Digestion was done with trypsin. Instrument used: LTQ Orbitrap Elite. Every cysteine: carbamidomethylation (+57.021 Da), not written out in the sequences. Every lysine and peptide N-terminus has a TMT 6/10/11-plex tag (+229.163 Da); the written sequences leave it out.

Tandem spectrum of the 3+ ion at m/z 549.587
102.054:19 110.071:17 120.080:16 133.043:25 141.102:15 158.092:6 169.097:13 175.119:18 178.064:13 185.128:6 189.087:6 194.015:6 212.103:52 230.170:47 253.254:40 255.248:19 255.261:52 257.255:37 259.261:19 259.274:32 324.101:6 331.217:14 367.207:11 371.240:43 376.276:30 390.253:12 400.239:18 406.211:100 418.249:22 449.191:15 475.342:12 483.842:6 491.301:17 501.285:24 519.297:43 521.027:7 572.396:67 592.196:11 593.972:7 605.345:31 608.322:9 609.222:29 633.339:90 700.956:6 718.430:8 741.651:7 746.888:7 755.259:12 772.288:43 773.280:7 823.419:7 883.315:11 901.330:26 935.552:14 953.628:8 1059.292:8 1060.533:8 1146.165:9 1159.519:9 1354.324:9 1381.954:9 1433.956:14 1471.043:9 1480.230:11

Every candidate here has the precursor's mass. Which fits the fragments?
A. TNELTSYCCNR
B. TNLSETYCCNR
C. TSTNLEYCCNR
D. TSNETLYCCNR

C fits best.

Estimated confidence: 99%
Annotated peaks: b4 = 633.339, intact tag = 230.170, y5 = 772.288, b3 = 519.297, a4 = 605.345, y4 = 609.222, y6 = 901.330, C(cam) immonium = 133.043, b3-H2O = 501.285, b2 = 418.249, E immonium = 102.054, y1 = 175.119, b2-H2O = 400.239, a3 = 491.301, y3 = 449.191, b1 = 331.217, a2 = 390.253, y5-NH3 = 755.259, y6-H2O = 883.315, y4-NH3 = 592.196, y1-NH3 = 158.092